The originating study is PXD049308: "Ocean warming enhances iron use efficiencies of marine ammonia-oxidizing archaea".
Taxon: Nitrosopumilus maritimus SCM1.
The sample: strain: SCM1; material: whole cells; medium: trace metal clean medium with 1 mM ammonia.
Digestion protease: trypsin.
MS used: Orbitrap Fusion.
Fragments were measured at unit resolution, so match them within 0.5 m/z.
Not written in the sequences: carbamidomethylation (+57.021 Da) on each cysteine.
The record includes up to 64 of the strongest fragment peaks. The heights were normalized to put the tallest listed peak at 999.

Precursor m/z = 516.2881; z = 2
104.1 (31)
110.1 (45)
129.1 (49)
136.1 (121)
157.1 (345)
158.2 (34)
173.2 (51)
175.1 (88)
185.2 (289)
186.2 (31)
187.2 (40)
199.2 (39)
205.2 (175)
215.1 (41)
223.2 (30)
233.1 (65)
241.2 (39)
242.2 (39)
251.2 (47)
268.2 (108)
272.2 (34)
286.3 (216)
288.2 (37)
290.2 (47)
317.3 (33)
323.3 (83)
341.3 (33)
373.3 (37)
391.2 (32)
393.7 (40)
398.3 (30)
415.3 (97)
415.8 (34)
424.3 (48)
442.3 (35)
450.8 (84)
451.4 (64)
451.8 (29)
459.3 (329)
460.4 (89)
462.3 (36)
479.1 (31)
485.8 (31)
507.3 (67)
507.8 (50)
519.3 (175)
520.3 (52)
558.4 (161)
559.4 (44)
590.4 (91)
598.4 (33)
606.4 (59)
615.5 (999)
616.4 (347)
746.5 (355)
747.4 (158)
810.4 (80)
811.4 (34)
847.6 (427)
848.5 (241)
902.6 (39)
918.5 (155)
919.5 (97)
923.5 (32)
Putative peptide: LATMGVGNLR, probability 99%
Modified residues: none; Calculated monoisotopic mass: 1030.5593 Da; Mass error: +2.2 ppm; Intensity explained: 70%; Backbone bonds with an ion: 8 of 9; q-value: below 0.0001; From protein: UBA/THIF-type NAD/FAD binding protein (Nmar_1548, A9A4Z0); Species: Nitrosopumilus maritimus
Ions assigned:
104.1 (31) [immonium M]
110.1 (45) [unassigned]
129.1 (49) [unassigned]
136.1 (121) [unassigned]
157.1 (345) [a2 or y1-18]
158.2 (34) [unassigned]
173.2 (51) [unassigned]
175.1 (88) [y1]
185.2 (289) [b2]
186.2 (31) [unassigned]
187.2 (40) [unassigned]
199.2 (39) [unassigned]
205.2 (175) [unassigned]
215.1 (41) [unassigned]
223.2 (30) [unassigned]
233.1 (65) [unassigned]
241.2 (39) [unassigned]
242.2 (39) [unassigned]
251.2 (47) [unassigned]
268.2 (108) [b3-18]
272.2 (34) [unassigned]
286.3 (216) [b3]
288.2 (37) [y2]
290.2 (47) [unassigned]
317.3 (33) [unassigned]
323.3 (83) [unassigned]
341.3 (33) [unassigned]
373.3 (37) [unassigned]
391.2 (32) [unassigned]
393.7 (40) [unassigned]
398.3 (30) [unassigned]
415.3 (97) [y8-18^2+]
415.8 (34) [unassigned]
424.3 (48) [y8^2+]
442.3 (35) [y4-17]
450.8 (84) [y9-18^2+]
451.4 (64) [unassigned]
451.8 (29) [unassigned]
459.3 (329) [y4]
460.4 (89) [y4 isotope]
462.3 (36) [unassigned]
479.1 (31) [unassigned]
485.8 (31) [unassigned]
507.3 (67) [p-18^2+]
507.8 (50) [unassigned]
519.3 (175) [unassigned]
520.3 (52) [unassigned]
558.4 (161) [y5]
559.4 (44) [y5 isotope]
590.4 (91) [unassigned]
598.4 (33) [y6-17]
606.4 (59) [unassigned]
615.5 (999) [y6]
616.4 (347) [y6 isotope]
746.5 (355) [y7]
747.4 (158) [y7 isotope]
810.4 (80) [unassigned]
811.4 (34) [unassigned]
847.6 (427) [y8]
848.5 (241) [y8 isotope]
902.6 (39) [unassigned]
918.5 (155) [y9]
919.5 (97) [y9 isotope]
923.5 (32) [unassigned]